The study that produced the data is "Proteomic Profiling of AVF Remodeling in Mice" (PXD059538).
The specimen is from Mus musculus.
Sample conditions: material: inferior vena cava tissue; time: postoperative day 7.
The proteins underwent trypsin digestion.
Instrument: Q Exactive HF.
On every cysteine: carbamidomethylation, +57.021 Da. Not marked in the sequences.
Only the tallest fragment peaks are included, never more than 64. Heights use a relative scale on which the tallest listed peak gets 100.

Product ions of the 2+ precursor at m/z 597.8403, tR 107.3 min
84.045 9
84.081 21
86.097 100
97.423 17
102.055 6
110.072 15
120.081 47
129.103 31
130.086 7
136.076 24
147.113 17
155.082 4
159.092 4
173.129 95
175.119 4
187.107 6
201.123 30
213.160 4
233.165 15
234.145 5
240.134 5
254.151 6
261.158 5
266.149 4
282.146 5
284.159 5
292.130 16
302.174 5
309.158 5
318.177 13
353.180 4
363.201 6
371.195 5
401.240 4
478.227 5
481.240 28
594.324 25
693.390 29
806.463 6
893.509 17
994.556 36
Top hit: SLTSLVLYGNK
Confidence: almost certain
Modified residues: none | Intensity explained: 72% | From protein: Slit homolog 3 protein (Slit3, Q9WVB4) | Location: 356-366 | Observed mass: 1193.666 Da | Order taken from the database: S1-L2, S4-L5
Fragment assignments:
| m/z | ion |
|---|---|
| 86.097 | imm L/I |
| 173.129 | a2 |
| 994.556 | y9 |
| 129.103 | y1-H2O |
| 201.123 | b2 |
| 693.390 | y6 |
| 481.240 | y4 |
| 594.324 | y5 |
| 136.076 | imm Y |
| 84.081 | imm K-NH3 |
| 893.509 | y8 |
| 147.113 | y1 |
| 318.177 | y3 |
| 130.086 | y1-NH3 |
| 371.195 | b4-H2O |
| 261.158 | y2 |
| 284.159 | b3-H2O |
| 302.174 | b3 |
| 401.240 | internal-TSLV |
| 213.160 | internal-LV |